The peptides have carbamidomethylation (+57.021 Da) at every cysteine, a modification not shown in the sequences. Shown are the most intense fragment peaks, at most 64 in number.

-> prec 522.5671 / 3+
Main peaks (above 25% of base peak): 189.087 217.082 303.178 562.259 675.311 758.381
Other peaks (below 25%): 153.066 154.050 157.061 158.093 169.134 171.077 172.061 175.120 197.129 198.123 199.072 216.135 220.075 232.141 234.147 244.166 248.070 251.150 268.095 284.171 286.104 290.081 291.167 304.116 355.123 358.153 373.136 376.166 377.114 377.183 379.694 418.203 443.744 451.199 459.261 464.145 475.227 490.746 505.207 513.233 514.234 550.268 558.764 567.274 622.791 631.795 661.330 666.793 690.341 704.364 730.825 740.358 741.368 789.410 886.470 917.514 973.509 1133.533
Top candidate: SESECSKPVSGDAGR
Assignment confidence: firm
Modified residues: only the fixed ones | Elemental formula: C60H100N20O27S | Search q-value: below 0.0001
What each peak is: y1 at 175.120, y2 at 232.141, y3 at 303.178, y4 at 418.203, y5 at 475.227, y6 at 562.259, y7 at 661.330, y8 at 758.381, y8^2+ at 379.694, y9 at 886.470, y9^2+ at 443.744, y10 at 973.509, y11 at 1133.533, y11^2+ at 567.274, y12^2+ at 631.795, y13^2+ at 675.311, b2 at 217.082, b3 at 304.116, y1-17 at 158.093, y11-17^2+ at 558.764, y12-18^2+ at 622.791, y13-17^2+ at 666.793, y14-18^2+ at 730.825, b2-18 at 199.072, b3-18 at 286.104, a2 at 189.087, internal PV-28 at 169.134, internal PV at 197.129, internal SK-18 at 198.123, internal SK at 216.135, internal CS-28 at 220.075, internal CS at 248.070, internal EC at 290.081, internal CSK-18 at 358.153, internal CSK at 376.166, internal SEC at 377.114, internal SECS at 464.145, internal ECSK at 505.207

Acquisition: The sample was sourced from Bombyx mori. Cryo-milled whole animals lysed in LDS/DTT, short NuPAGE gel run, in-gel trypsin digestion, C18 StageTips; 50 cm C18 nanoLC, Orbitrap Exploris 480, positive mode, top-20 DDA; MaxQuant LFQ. Sample conditions: material: whole animal; time: pupa, day 3 post-pupation; stage: pupa. Digestion enzyme: trypsin. The mass spectrometer used was Orbitrap Exploris 480, with HCD as the fragmentation method.